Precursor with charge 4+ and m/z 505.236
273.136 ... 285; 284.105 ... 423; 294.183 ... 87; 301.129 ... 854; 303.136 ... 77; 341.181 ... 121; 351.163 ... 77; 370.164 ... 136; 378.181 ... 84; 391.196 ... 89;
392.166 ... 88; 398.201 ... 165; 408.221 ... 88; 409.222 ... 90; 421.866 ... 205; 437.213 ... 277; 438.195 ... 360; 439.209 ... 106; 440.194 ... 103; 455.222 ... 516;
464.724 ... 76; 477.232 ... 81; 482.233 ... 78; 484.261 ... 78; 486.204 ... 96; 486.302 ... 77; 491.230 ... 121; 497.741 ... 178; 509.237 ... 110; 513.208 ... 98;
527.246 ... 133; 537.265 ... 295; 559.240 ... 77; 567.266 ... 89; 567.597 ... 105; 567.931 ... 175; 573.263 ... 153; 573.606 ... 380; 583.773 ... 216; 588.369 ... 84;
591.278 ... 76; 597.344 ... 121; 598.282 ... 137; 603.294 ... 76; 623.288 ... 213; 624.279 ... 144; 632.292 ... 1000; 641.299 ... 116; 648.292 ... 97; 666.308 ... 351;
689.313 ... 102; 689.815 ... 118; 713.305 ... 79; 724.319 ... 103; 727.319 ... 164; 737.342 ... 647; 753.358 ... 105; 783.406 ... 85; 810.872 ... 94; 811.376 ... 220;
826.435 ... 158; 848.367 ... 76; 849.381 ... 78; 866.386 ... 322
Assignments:
* 294.183 = y2 +FK
* 408.221 = y3 +N
* 537.265 = y4 +E
* 666.308 = y5 +E
* 737.342 = y6 +A
* 866.386 = y7 +E
* 497.741 = y8 2+ +K
* 583.773 = y10 2+ +GD
* 632.292 = y11 2+ +P
* 421.866 = y11 3+
* 689.313 = y12 2+ +N
* 753.358 = y13 2+ +K
* 810.872 = y14 2+ +D
* 573.263 = y15 3+ +P
* 301.129 = b2 +YH
* 513.208 = b4 +PD
* 641.299 = b5 +K
* 378.181 = b6 2+ +N
* 455.222 = b8 2+ +PG
* 391.196 = y3-NH3
* 648.292 = y5-H2O
* 848.367 = y7-H2O
* 623.288 = b5-H2O
* 624.279 = b5-NH3
* 273.136 = a2
* 341.181 = PDK internal
* 398.201 = PGDK internal
* 527.246 = PGDKE internal
* 598.282 = PGDKEA internal
* 689.815 = y12 2+ iso1
Proposed peptide: YHPDKNPGDKEAEENFK (0.99)
Modified residues: none
Chemical formula: C88H128N24O31
Explained intensity: 61%
Bond coverage: 14 of 16
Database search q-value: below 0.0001
Observed mass: 2016.915 Da
Order not fixed by the main ion series: Y1-H2, F16-K17

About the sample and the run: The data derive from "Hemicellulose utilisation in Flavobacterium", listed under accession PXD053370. Taxon: Flavobacterium sp. F52. Recorded for this sample: strain: DSM2064 (UW101); material: whole cells; medium: minimal A medium with xyloglucan. enzyme=trypsin. What were the spectra measured on? Orbitrap Fusion.